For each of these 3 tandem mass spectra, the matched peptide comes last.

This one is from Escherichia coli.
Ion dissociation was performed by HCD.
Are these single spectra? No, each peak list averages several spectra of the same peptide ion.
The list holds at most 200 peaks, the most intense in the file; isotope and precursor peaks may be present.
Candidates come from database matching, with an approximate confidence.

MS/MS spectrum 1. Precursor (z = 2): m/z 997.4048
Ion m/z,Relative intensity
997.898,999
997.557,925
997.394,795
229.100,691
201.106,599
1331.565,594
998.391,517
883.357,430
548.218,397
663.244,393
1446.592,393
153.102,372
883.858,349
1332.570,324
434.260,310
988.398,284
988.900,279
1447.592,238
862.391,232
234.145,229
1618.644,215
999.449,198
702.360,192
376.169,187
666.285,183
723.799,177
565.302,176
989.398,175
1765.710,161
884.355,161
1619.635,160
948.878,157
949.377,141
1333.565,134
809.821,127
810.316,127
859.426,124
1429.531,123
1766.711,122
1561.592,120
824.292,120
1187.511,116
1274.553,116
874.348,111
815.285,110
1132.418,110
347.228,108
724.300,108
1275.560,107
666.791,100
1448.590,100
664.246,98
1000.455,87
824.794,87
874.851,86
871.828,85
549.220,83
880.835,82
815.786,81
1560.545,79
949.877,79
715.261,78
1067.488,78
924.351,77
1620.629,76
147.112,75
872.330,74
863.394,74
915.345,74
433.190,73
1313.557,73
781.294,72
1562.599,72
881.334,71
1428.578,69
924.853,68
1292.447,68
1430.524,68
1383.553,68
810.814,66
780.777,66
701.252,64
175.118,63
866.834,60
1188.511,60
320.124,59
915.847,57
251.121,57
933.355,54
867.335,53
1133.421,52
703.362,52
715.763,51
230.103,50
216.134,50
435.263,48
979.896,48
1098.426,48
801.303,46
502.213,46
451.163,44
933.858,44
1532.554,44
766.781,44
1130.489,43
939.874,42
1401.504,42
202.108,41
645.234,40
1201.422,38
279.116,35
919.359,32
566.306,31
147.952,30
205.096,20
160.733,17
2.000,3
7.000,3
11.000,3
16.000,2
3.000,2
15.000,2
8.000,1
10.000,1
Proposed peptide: PMFGDN[Deamidated]GSGMHC[Carbamidomethyl]HMSLSK
Assignment confidence: 0.99
Order taken from the database: none
Annotated peaks:
y1+	147.11
a2+	201.11
a2+ iso1	202.11
int(FG)	205.10
y2-H2O+	216.13
b2+	229.10
b2+ iso1	230.10
y2+	234.15
int(MF-CO)	251.12
int(MF)	279.12
int(FGD)	320.12
y3+	347.23
b3+	376.17
b4+	433.19
y4+	434.26
y4+ iso1	435.26
int(MFGD)	451.16
b5+	548.22
b5+ iso1	549.22
y5+	565.30
y5+ iso1	566.31
b6-H2O+	645.23
b6+	663.24
b6+ iso1	664.25
y12++	666.29
y12++ iso1	666.79
y6+	702.36
y6+ iso1	703.36
b13++	715.26
b13++ iso1	715.76
y13++	723.80
y13++ iso1	724.30
b14++	780.78
y15-NH3++	801.30
y15++	809.82
y15++ iso1	810.32
y15++ iso2	810.81
b15-H2O++	815.29
b15-H2O++ iso1	815.79
b15++	824.29
b15++ iso1	824.79
y7+	862.39
y7+ iso1	863.39
b16-H2O++	871.83
b16-H2O++ iso1	872.33
y16-H2O++	874.35
y16-H2O++ iso1	874.85
b16++	880.84
b16++ iso1	881.33
y16++	883.36
y16++ iso1	883.86
y16++ iso2	884.36
b17-H2O++	915.35
b17-H2O++ iso1	915.85
b17++	924.35
b17++ iso1	924.85
y17-H2O++	939.87
y17++	948.88
y17++ iso1	949.38
y17++ iso2	949.88
precursor-H2O++	988.40
precursor-H2O++ iso1	988.90
precursor-H2O++ iso2	989.40
precursor++	997.39
precursor++ iso1	997.90
precursor++ iso2	998.39
y8+	999.45
y8+ iso1	1000.46
y9+	1130.49
b11+	1132.42
b11+ iso1	1133.42
y10+	1187.51
y10+ iso1	1188.51
y11+	1274.55
y11+ iso1	1275.56
b12+	1292.45
y12-H2O+	1313.56
y12+	1331.57
y12+ iso1	1332.57
y12+ iso2	1333.57
y13-H2O+	1428.58
y13+	1446.59
y13+ iso1	1447.59
y13+ iso2	1448.59
a14+	1532.55
b14+	1560.55
y15+	1618.64
y15+ iso1	1619.64
y15+ iso2	1620.63
y16+	1765.71
y16+ iso1	1766.71

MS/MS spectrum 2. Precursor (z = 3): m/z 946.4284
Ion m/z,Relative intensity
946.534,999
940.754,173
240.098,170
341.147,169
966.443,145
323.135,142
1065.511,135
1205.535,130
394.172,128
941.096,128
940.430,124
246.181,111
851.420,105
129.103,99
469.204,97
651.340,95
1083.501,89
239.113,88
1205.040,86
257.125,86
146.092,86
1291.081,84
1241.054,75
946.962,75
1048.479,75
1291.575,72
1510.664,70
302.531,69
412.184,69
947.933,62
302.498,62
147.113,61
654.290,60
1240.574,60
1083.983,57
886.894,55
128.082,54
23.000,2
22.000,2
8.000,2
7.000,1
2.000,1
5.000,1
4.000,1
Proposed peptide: QQTAGADASANNAKDDDVVDAEFEEVK
Assignment confidence: 0.90
Order taken from the database: G5-D7, A8-V18, A21-E22, F23-E25
Annotated peaks:
y1-H2O+	129.10
y1+	147.11
b2-H2O+	239.11
b2-NH3+	240.10
y2+	246.18
b2+	257.13
b3-NH3+	341.15
b4-NH3+	412.18
b5-NH3+	469.20
y5+	651.34
b7-H2O+	654.29
y7+	851.42
b18++	886.89
precursor-H2O+++	940.43
precursor-H2O+++ iso1	940.75
precursor-H2O+++ iso2	941.10
y8+	966.44
y9-NH3+	1048.48
y9+	1065.51
y20++	1083.50
y23++	1205.04
y23++ iso1	1205.54
y24++	1240.57
y25++	1291.08
y25++ iso1	1291.58

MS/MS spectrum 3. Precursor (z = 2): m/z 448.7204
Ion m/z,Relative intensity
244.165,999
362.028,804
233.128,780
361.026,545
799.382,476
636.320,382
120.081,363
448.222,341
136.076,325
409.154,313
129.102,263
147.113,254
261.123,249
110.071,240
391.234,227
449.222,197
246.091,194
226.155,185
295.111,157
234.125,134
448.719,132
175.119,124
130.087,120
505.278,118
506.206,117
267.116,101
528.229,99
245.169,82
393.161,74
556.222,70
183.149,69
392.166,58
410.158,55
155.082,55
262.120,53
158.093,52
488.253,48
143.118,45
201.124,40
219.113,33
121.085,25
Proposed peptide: PYMNFPK
Assignment confidence: 0.99
Order taken from the database: none
Annotated peaks:
Imm-F	120.08
Imm-F iso1	121.09
y1-H2O+	129.10
y1-NH3+	130.09
Imm-Y	136.08
y1+	147.11
y2-H2O+	226.16
a2+	233.13
int(NF-CO)	234.13
y2+	244.17
y2+ iso1	245.17
int(MN)	246.09
b2+	261.12
int(NF)	262.12
int(YM-CO)	267.12
int(YM)	295.11
y3+	391.23
b3+	392.17
int(MNF)	393.16
int(YMN)	409.15
int(YMN) iso1	410.16
precursor++	448.72
y4-NH3+	488.25
y4+	505.28
b4+	506.21
int(YMNF)	556.22
y5+	636.32
y6+	799.38